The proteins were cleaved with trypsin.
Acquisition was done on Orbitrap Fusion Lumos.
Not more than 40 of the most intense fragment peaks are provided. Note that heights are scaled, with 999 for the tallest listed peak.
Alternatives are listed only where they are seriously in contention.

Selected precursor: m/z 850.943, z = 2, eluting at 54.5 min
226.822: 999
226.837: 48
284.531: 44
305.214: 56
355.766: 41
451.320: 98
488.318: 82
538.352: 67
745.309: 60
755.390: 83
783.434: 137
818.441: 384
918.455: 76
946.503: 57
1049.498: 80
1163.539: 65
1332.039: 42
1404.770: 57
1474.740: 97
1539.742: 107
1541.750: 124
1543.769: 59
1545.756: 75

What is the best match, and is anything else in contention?
(+304.21)-SAYEYMNSK(+304.21) - very strong

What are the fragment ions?
tag ion (305.214) | y1+ (451.320) | y2+ (538.352) | b4+ (755.390) | y4+ (783.434) | b5+ (918.455) | y5+ (946.503) | b6+ (1049.498) | b7+ (1163.539)

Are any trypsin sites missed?
The peptide contains none.

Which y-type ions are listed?
y1, y2, y4 and y5.